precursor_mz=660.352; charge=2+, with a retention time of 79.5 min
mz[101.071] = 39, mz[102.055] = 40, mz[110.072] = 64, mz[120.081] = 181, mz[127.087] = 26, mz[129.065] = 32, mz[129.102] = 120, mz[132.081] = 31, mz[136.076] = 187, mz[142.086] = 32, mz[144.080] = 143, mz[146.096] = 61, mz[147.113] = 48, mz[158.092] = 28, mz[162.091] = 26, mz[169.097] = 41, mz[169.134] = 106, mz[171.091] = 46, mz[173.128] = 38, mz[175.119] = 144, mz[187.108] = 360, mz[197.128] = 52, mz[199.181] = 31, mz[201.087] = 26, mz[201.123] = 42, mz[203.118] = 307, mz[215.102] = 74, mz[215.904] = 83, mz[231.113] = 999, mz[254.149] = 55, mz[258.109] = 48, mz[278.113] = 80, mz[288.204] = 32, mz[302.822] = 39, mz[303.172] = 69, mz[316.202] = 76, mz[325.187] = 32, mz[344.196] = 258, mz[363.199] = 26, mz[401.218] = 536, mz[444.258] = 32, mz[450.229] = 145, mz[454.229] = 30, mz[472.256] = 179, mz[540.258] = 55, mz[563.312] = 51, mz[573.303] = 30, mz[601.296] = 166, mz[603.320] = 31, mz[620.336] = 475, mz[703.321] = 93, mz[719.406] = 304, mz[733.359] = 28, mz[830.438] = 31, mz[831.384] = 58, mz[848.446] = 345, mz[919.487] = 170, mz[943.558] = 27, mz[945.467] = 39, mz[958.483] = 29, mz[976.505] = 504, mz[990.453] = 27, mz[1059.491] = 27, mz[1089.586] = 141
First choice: [Delta:H(2)C(2)]-FGLGAEVGISTSR (prob. 90%)
Modifications: an acetaldehyde adduct on the N-terminus; Matched intensity: 71%; Bonds covered: 10 of 12; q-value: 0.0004; Source protein: Delta-1-pyrroline-5-carboxylate synthase (Aldh18a1, Q9Z110); Location: 733-745; Protein's organism: Mus musculus; Stretches of unproven order: F1-G2, T11-S12
Fragment assignments: 231.113 b2 | 401.218 b4 | 976.505 y10 | 620.336 y6 | 848.446 y8 | 203.118 a2 | 719.406 y7 | 344.196 b3 | 120.081 immonium F | 472.256 b5 | 919.487 y9 | 601.296 b6 | 450.229 y4 | 175.119 y1 | 1089.586 y11 | 316.202 a3 | 146.096 a1 | 563.312 y5 | 258.109 int GAE | 201.123 int IS | 102.055 immonium E | 101.071 int GA-CO | 173.128 int IS-CO | 129.065 int GA | 444.258 a5 | 830.438 y8-H2O | 573.303 a6 | 158.092 y1-NH3 | 363.199 y3 | 201.087 int AE

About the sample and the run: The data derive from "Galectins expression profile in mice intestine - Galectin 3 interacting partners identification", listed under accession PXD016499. Biological source: Mus musculus. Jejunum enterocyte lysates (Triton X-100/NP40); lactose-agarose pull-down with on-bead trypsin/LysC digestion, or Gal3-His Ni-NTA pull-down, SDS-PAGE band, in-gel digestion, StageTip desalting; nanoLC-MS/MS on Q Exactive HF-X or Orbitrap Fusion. Experimental condition: strain: C57BL/6; material: jejunum enterocytes. Proteolytic enzyme: trypsin. Fragmentation technique: HCD.